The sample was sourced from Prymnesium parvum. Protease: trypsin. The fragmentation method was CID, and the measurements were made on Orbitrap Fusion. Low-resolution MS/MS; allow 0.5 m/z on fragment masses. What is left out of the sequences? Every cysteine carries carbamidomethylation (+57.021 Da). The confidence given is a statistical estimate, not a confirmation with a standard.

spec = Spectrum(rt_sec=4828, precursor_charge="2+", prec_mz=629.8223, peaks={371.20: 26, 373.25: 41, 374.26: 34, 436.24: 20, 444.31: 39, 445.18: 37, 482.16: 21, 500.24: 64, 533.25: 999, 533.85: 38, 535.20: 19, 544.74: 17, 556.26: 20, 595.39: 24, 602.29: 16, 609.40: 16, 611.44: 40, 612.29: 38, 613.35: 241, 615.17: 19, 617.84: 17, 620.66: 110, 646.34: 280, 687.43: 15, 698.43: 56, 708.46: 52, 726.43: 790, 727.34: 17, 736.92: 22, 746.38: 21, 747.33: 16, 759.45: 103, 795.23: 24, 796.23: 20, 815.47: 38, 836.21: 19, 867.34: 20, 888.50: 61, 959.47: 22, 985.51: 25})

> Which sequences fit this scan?
GLEAELLPTCR, 0.99

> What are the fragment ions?
- b4+, 371.20
- y3+, 436.24
- b5-H2O+, 482.16
- b5+, 500.24
- y4+, 533.25
- b6-H2O+, 595.39
- b6+, 613.35
- precursor-H2O++, 620.66
- y5+, 646.34
- a7+, 698.43
- b7-H2O+, 708.46
- b7+, 726.43
- b7+ isotope, 727.34
- y6+, 759.45
- y7+, 888.50
- y8+, 959.47